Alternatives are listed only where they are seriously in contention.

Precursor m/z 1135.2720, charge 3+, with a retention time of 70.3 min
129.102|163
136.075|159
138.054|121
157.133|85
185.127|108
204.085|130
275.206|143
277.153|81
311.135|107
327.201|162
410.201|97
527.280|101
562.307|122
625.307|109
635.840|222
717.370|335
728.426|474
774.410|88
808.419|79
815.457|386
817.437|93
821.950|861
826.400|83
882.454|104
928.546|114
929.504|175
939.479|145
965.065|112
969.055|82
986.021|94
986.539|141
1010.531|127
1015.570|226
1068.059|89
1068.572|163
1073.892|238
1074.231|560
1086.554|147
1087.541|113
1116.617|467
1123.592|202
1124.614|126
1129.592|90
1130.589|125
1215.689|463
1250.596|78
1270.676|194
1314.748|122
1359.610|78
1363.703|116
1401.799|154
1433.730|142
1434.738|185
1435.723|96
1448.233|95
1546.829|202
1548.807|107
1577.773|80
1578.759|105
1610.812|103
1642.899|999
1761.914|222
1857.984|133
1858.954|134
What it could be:
1. IAPTKNEQQLFYISQPGSSVVTSLSPGEAVKK: confident
Formula: C152H247N39O49
Mass error: -2.7 ppm
Cleavages seen: 19 of 31
Species: Homo sapiens
Neutral mass: 3402.794 Da
Order not fixed by the main ion series: I1-A2, P3-Q8, G17-S18, P26-V30
Assigned peaks:
275.21,y2+
728.43,y7+
815.46,y8+
928.55,y9+
1015.57,y10+
1116.62,y11+
1215.69,y12+
1314.75,y13+
1401.80,y14+
1642.90,y17+
821.95,y17++
1857.98,y19+
929.50,y19++
986.02,y20++
1073.89,y30+++
185.13,b2+
882.45,b8+
1010.53,b9+
1123.59,b10+
562.31,b10++
1270.68,b11+
635.84,b11++
1433.73,b12+
717.37,b12++
1546.83,b13+
817.44,b14++
1761.91,b15+
1858.95,b16+
129.10,y1-H2O+
808.42,b14-H2O++
1086.55,b20-NH3++
157.13,a2+
1129.59,p-NH3+++
277.15,internal-YI
311.14,internal-FY
327.20,internal-PTK
527.28,internal-PGSSVV
136.08,immonium Y
1074.23,y30+++ M+1
1434.74,b12+ M+1

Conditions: Source species: Homo sapiens. Experimental condition: extract: whole proteome; method: triplex SILAC (light/medium/heavy), basic reversed-phase fractionation, Q Exactive; silac mix: light lenalidomide 1 uM, medium lenalidomide 10 uM, heavy DMSO; fraction: 19. Protease: trypsin. Ions fragmented via HCD.